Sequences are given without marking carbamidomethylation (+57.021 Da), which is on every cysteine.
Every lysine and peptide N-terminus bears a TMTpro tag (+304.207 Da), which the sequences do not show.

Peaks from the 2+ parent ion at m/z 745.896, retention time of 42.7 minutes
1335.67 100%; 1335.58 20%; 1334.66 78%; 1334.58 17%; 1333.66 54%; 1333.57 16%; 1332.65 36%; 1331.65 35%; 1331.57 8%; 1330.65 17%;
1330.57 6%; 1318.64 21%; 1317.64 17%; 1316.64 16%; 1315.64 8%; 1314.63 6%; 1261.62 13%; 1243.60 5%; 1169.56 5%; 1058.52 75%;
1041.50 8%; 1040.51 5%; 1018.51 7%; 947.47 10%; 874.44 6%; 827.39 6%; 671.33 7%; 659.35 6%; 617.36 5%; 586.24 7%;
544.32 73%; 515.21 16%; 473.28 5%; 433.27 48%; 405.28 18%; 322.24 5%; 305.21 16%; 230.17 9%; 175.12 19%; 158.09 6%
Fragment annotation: {"y1 +R": 175.12, "y4 +LQG": 473.28, "y5 +A": 544.32, "y6 +D": 659.35, "y8 +SQ": 874.44, "y10 +PS": 1058.52, "b1 +Q": 433.27, "b3 +PS": 617.36, "b6 +SQD": 947.47, "b7 +A": 1018.51, "y1-NH3": 158.09, "y10-H2O": 1040.51, "y10-NH3": 1041.50, "a1": 405.28, "PSSQD internal": 515.21, "PSSQDA internal": 586.24, "whole tag": 305.21}
Top candidate: QPSSQDALQGR
Probability: 99%
Not ruled out: none found
PTMs: only the fixed ones; Molecular formula: C55[13C]7H104N18[15N]2O22; Monoisotopic mass: 1489.7810 Da; Share of listed intensity explained: 40%; Bond coverage: 6 of 10; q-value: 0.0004; Source protein: Inactive tyrosine-protein kinase 7 (PTK7, Q13308); Residues: 37-47; Precursor neutral mass: 1489.777 Da; Order not fixed by the main ion series: P2-S3, S4-Q5, L8-G10

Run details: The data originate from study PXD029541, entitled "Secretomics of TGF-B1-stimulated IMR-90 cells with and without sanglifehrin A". Sampled organism(s): Homo sapiens. Sample details: strain: IMR-90; material: lung fibroblast culture supernatant (secretome); method: TMT multiplexed, Orbitrap Fusion Lumos; extract: tryptic peptides. The proteins were cleaved with trypsin.